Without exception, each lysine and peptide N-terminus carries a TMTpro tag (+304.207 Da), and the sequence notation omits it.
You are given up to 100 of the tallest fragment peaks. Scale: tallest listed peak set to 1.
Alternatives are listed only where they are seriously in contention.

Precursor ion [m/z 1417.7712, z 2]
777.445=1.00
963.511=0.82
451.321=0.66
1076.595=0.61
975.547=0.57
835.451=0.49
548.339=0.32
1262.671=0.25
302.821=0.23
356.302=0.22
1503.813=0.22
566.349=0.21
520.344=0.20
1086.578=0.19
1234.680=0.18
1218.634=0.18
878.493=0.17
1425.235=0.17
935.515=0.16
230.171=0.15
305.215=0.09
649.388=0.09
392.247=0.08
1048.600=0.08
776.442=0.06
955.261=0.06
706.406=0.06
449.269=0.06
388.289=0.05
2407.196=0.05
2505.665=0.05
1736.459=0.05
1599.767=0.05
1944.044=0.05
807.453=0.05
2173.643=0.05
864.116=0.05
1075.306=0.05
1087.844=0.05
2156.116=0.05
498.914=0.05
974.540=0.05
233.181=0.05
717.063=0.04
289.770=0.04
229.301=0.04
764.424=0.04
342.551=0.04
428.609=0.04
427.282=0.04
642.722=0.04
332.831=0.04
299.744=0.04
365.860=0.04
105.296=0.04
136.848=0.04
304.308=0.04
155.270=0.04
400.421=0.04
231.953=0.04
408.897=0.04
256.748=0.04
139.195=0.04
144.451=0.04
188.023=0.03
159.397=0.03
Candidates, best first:
  SGVTGEQIWLQINEPTPNDK (prob. 0.99)
Mods: only the fixed ones
Monoisotopic mass: 2833.5107 Da
Share of listed intensity explained: 73%
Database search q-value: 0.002
Source protein: Myomesin-1 (Myom1, Q62234)
Protein positions: 1489-1508
Taxon: Mus musculus
Residues the ladder does not order: L10-Q11, N13-E14, P17-N18
Annotation: 305.215 (intact tag) | 392.247 (b1) | 449.269 (b2) | 451.321 (y1) | 520.344 (a3) | 548.339 (b3) | 566.349 (y2) | 649.388 (b4) | 706.406 (b5) | 777.445 (y4) | 807.453 (a6) | 835.451 (b6) | 878.493 (y5) | 935.515 (a7) | 963.511 (b7) | 975.547 (y6) | 1048.600 (a8) | 1076.595 (b8) | 1086.578 (y7-H2O) | 1218.634 (y8) | 1234.680 (a9) | 1262.671 (b9) | 1503.813 (b11)

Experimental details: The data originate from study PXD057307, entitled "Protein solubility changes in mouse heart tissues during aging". Sample organism: Mus musculus. Digestion: trypsin. Instrument and fragmentation method: Q Exactive HF, HCD.